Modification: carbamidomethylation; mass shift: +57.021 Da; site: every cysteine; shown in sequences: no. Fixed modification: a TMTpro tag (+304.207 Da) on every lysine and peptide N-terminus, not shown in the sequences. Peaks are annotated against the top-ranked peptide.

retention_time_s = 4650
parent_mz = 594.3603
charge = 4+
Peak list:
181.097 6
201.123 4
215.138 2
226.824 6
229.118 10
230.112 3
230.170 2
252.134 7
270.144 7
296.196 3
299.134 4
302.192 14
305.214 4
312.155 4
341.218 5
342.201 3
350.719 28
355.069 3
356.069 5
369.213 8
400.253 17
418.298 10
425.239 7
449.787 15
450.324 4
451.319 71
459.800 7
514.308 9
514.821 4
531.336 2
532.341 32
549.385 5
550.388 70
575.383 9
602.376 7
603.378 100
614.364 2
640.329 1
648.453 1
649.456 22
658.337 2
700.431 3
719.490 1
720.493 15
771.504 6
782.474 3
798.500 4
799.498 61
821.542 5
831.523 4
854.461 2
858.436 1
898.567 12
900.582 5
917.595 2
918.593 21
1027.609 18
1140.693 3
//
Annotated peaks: {"201.123": "int. IS", "229.118": "int. VE", "230.112": "int. TQ", "252.134": "int. PTA-18", "270.144": "int. PTA", "296.196": "int. PVV", "305.214": "whole tag", "342.201": "int. VEI", "369.213": "int. PTAV", "418.298": "b1", "425.239": "int. PVVE", "451.319": "y1", "459.800": "y6^2", "514.821": "y7-18^2", "532.341": "b2", "550.388": "y2", "575.383": "a3", "603.378": "b3", "649.456": "y3", "700.431": "b4", "720.493": "y4", "771.504": "a5", "782.474": "b5-17", "799.498": "b5", "821.542": "y5", "898.567": "b6", "900.582": "y6-18", "918.593": "y6", "1027.609": "b7", "1140.693": "b8"}
Putative IDs:
1. INAPVVEISTQPTAVVK | 99%
Mods: only the fixed ones
Chemical formula: C95[13C]14H186N22[15N]4O31
Calculated monoisotopic mass: 2373.4128 Da
Error: -0.3 ppm
Matched intensity: 77%
Bond coverage: 14 of 16
Protein: Uncharacterized protein (Bd2587, Q6MK27)
Position in protein: 100-116

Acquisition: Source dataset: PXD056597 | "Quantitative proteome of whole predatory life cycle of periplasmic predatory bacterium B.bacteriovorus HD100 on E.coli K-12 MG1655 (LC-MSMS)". The sample is from Bdellovibrio bacteriovorus HD100. Conditions of this sample: strain: HD100 and K-12 MG1655; material: cell pellet; genotype: wild type; medium: Ca/HEPES buffer. enzyme=trypsin. Spectra were acquired on Orbitrap Fusion Lumos.